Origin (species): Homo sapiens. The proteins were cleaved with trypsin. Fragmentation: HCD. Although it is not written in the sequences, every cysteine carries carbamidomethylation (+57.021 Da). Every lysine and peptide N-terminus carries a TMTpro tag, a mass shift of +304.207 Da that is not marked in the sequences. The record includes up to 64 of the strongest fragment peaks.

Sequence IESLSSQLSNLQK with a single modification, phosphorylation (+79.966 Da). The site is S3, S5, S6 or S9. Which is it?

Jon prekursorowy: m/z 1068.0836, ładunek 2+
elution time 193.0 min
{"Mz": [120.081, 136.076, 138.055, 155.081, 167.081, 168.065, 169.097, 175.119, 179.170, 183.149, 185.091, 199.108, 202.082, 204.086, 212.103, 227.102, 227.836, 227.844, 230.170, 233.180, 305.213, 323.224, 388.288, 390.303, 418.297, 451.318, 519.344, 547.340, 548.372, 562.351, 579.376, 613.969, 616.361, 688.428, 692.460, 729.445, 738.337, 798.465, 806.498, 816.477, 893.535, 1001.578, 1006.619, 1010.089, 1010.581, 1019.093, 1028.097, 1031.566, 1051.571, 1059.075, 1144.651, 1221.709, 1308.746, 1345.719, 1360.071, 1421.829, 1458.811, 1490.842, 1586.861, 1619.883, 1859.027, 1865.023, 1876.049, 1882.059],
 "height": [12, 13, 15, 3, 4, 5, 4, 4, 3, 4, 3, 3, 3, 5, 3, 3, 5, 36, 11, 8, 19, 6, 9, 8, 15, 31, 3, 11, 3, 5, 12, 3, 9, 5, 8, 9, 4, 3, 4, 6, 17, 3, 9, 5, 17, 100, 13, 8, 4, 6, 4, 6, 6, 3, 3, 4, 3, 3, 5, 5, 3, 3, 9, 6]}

The modification is on S3: IES(+79.97)LSSQLSNLQK. y9 at 1308.746 and y10 at 1421.829 will fit S3 but will not fit S5. A modification at S3 accounts for y8 at 1221.709, y9 at 1308.746 and y10 at 1421.829, whereas one at S6 does not. For y5 at 893.535, y6 at 1006.619 and y9 at 1308.746, S3 gives a match and placement on S9 gives none.

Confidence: near certain
Fragment ions: y1 at 451.318 | y2 at 579.376 | y3 at 692.460 | y4 at 806.498 | y5 at 893.535 | y6 at 1006.619 | y8 at 1221.709 | y9 at 1308.746 | y10 at 1421.829 | b1 at 418.297 | b2 at 547.340 | y2-NH3 at 562.351 | y11-H3PO4 at 1490.842 | y12-H3PO4 at 1619.883 | b3-H3PO4 at 616.361 | b4-H3PO4 at 729.445 | b5-H3PO4 at 816.477 | b7-H3PO4 at 1031.566 | b8-H3PO4 at 1144.651 | b10-H3PO4 at 1345.719 | b11-H3PO4 at 1458.811 | b12-H3PO4 at 1586.861 | a1 at 390.303 | a2 at 519.344 | p-H3PO4²⁺ at 1019.093 | p-H2O²⁺ at 1059.075 | SN internal at 202.082 | tag ion at 305.213